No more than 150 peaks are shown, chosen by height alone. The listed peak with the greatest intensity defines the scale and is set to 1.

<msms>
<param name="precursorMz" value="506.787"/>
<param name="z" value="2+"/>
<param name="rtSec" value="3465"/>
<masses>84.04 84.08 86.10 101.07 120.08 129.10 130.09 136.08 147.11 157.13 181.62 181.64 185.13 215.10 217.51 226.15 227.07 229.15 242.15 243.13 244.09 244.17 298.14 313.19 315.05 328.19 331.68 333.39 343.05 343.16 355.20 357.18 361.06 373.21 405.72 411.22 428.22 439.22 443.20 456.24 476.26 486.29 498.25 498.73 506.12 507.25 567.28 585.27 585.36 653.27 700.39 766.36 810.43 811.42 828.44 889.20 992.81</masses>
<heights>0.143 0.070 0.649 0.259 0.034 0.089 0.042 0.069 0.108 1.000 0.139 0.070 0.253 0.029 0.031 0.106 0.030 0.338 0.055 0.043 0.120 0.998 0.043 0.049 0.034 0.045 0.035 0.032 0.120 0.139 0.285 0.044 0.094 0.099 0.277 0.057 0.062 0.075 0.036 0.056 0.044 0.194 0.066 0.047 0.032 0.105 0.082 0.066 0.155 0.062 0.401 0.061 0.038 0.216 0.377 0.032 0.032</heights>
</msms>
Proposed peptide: ALQDVLEPK
Assignment confidence: 99%
PTMs: none | Calculated mass: 1011.5601 Da | Bonds covered: 7 of 8 | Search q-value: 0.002 | Observed mass: 1011.559 Da | Termini: one end was not made by the enzyme | Stretches of unproven order: A1-L2
Fragment matches:
m/z 84.04: immonium E-H2O
m/z 84.08: immonium K-NH3
m/z 86.10: immonium L/I
m/z 101.07: immonium Q
m/z 129.10: y1-H2O
m/z 130.09: y1-NH3
m/z 147.11: y1
m/z 157.13: a2
m/z 185.13: b2
m/z 215.10: internal DV
m/z 226.15: y2-H2O
m/z 242.15: internal LQ
m/z 243.13: internal LE
m/z 244.09: internal QD
m/z 244.17: y2
m/z 313.19: b3
m/z 328.19: internal DVL
m/z 343.16: internal QDV
m/z 355.20: y3-H2O
m/z 357.18: internal LQD
m/z 373.21: y3
m/z 405.72: y7-H2O++
m/z 428.22: b4
m/z 456.24: internal LQDV
m/z 486.29: y4
m/z 585.36: y5
m/z 700.39: y6
m/z 810.43: y7-H2O
m/z 811.42: y7-NH3
m/z 828.44: y7

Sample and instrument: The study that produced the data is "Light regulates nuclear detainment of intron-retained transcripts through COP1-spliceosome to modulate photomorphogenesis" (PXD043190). Origin (species): Arabidopsis thaliana. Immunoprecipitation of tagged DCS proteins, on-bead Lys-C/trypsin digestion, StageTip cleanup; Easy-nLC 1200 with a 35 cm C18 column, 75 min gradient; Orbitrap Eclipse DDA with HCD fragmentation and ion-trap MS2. Sample details: genotype: DCS1 overexpression (YFP tag); treatment: immunoprecipitation bait DCS1 (YFP tag). The digesting enzyme was trypsin. Peptide fragmentation: HCD.